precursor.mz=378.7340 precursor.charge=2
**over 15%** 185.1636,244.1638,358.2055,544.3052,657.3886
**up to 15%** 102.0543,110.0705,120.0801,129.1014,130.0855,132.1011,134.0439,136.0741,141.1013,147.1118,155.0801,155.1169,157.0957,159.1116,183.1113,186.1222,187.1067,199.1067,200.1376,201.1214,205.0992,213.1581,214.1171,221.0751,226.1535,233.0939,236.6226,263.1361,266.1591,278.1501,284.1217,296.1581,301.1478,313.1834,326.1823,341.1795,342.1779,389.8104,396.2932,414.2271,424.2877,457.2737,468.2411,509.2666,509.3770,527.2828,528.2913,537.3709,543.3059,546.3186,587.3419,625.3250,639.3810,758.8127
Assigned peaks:
129.1014	y1-H2O
130.0855	y1-NH3
147.1118	y1
159.1116	int SV-CO
183.1113	int IS-H2O
185.1636	a2
186.1222	int VN-CO
187.1067	int SV
201.1214	int IS
213.1581	b2
214.1171	int VN
226.1535	y2-H2O
244.1638	y2
301.1478	int SVN
341.1795	y3-NH3
358.2055	y3
457.2737	y4
527.2828	y5-NH3
544.3052	y5
639.3810	y6-H2O
657.3886	y6
Candidates: {"VISVNPK": "99%"}
Modified residues: none; Monoisotopic mass: 755.4541 Da; Precursor error: -0.9 ppm; Cleavages seen: 6 of 6; From protein: Large ribosomal subunit protein uL24 (rplX, A0ABX6JFQ8); Residues: 26-32; Order not shown by the fragments: none

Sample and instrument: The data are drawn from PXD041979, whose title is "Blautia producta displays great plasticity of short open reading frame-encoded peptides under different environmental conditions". Sample species: Blautia producta ATCC 27340 = DSM 2950. These conditions combined YCFA or BHI medium, different pH values and supplements (yeast extract, short-chain fatty acids or LPS). Full proteomes and low-molecular-weight fractions (after acidic or basic depletion of large proteins) were analysed by bottom-up proteomics, and two conditions were also analysed by top-down proteomics. Cells were lysed by freeze-thaw in guanidine buffer. Large proteins were depleted by ACN precipitation with NaCl/TFA (acidic) or TEAB (basic). Samples were trypsin-digested for bottom-up C18 nanoLC-MS/MS (Q Exactive Plus, DDA HCD) or run intact by top-down C4 LC-FAIMS-MS/MS (Orbitrap Fusion Lumos). Conditions of this sample: strain: DSM 2950; genome: CP039126; material: cells; time: exponential phase; medium: YCFA; extract: low-molecular-weight fraction, basic depletion (ACN/TEAB). The peptides come from proteins digested with trypsin. Frag. method: HCD.